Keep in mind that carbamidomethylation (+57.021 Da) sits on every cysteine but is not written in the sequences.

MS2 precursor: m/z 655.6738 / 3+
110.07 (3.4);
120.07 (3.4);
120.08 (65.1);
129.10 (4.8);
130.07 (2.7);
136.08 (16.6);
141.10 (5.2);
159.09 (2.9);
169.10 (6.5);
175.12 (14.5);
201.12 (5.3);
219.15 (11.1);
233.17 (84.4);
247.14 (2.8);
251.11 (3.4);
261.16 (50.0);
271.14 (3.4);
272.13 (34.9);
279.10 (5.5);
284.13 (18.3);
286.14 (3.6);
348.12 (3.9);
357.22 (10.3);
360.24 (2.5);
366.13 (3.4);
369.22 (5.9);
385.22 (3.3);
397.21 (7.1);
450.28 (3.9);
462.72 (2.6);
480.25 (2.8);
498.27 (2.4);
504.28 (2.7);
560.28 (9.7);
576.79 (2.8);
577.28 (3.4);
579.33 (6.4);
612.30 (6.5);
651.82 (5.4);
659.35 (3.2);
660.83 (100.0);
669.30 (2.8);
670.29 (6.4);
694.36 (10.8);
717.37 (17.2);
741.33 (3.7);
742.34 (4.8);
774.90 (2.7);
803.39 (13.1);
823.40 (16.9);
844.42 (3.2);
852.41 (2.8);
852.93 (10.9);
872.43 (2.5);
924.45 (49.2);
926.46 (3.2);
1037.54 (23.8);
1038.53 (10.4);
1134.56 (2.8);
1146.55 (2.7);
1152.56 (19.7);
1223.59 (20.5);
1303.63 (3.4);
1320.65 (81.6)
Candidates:
* LFVGN(deam)LPADITEDEFKR (0.99)
Molecular formula: C89H137N21O29 | Monoisotopic mass: 1963.9891 Da | Mass error: +5.3 ppm | Explained intensity: 84% | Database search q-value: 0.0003 | Organism: Homo sapiens
Peak identities:
F immonium	120.08
PA-CO internal	141.10
PA internal	169.10
y1	175.12
FV-CO internal	219.15
a2	233.17
FV internal	247.14
b2	261.16
VGN(deam) internal	272.13
PAD internal	284.13
GN(deam)L internal	286.14
N(deam)LPA internal	397.21
y3	450.28
y7++	462.72
y9++	576.79
y9++ isotope	577.28
y4	579.33
y10++	612.30
y11-H2O++	651.82
y11++	660.83
y5	694.36
y12++	717.37
y13++	774.90
y14++	803.39
y6	823.40
y15-NH3++	844.42
y15++	852.93
y7	924.45
y16++	926.46
y8	1037.54
y9-H2O	1134.56
y9	1152.56
y10	1223.59
y11-NH3	1303.63
y11	1320.65

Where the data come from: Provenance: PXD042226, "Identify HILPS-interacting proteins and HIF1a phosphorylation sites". The sample was obtained from Homo sapiens. Sample details: material: RNA pull-down eluate; treatment: bait: biotinylated sense HILPS RNA. Digestion: trypsin. Fragmentation by HCD; spectra measured on Q Exactive.